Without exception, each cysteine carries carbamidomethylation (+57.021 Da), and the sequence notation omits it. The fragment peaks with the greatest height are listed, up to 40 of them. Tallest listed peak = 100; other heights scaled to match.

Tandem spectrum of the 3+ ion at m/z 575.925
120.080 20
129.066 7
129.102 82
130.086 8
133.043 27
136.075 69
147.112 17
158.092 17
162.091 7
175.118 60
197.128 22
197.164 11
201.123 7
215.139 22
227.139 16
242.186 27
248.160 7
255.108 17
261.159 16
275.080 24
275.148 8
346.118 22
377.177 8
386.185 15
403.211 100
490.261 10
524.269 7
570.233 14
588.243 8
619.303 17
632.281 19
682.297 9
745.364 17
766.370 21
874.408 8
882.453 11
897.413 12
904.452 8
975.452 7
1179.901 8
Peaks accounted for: 133.043 = immonium C(cam); 136.075 = immonium Y; 158.092 = y1-NH3; 175.118 = y1; 215.139 = a2; 275.080 = internal CN; 346.118 = internal CNA; 386.185 = y3-NH3; 403.211 = y3; 570.233 = b5-H2O; 588.243 = b5; 632.281 = y5; 745.364 = y6; 874.408 = y7; 975.452 = y8
Matches: {"EICNAYTELNDPMR": "near certain, 99%"}
Mods: only the fixed ones
Formula: C71H112N20O26S2
Calculated mass: 1724.7498 Da
Intensity explained: 53%
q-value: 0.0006
Taxon: Homo sapiens
Precursor neutral mass: 1724.753 Da

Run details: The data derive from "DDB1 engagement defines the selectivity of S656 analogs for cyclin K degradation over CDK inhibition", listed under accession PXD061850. The analysed material came from Homo sapiens. Sample details: strain: OCI-AML5; material: cells. Protease used: trypsin. Fragmentation was carried out by HCD, with Q Exactive HF as the instrument.